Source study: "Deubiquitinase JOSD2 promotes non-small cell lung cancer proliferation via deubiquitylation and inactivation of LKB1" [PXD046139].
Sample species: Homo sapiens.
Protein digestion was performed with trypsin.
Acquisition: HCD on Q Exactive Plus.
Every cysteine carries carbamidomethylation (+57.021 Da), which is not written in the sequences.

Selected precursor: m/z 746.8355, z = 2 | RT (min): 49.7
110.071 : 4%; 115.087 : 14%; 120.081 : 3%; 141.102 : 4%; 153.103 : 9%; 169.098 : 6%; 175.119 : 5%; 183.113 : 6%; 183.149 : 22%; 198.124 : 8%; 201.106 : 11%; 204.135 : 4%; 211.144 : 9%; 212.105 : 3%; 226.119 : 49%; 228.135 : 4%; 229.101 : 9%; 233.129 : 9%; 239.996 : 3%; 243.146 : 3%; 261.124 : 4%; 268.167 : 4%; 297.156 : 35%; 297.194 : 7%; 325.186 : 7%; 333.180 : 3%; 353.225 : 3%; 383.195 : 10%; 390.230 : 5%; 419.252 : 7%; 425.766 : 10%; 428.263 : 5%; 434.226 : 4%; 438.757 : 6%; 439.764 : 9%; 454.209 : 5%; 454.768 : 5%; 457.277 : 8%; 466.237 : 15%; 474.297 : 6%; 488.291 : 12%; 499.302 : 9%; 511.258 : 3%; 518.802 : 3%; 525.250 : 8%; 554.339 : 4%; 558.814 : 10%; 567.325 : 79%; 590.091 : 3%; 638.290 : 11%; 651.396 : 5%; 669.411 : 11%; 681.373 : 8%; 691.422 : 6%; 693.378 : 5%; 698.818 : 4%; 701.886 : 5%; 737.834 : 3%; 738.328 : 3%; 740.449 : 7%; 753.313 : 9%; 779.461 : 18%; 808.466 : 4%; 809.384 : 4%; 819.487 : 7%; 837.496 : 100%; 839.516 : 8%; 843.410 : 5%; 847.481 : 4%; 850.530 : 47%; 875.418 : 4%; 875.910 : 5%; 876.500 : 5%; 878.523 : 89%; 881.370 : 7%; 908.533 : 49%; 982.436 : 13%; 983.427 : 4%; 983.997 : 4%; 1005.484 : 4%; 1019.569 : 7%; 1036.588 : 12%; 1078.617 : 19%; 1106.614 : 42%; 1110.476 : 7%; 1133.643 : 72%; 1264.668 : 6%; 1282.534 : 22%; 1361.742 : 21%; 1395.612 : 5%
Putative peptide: PLGDQTQDGDFGSR (highly likely, 90%)
PTMs: none
Elemental formula: C61H93N19O25
Cleavages seen: 10 of 13
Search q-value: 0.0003
Measured neutral mass: 1491.656 Da
Order taken from the database: G9-D10, F11-S13
Fragment annotation: 120.081 immonium F | 175.119 y1 | 183.149 a2 | 211.144 b2 | 268.167 b3 | 383.195 b4 | 466.237 y4 | 511.258 b5 | 638.290 y6 | 737.834 parent-H2O^2 | 738.328 parent-NH3^2 | 753.313 y7 | 881.370 y8 | 982.436 y9 | 1110.476 y10 | 1282.534 y12 | 1395.612 y13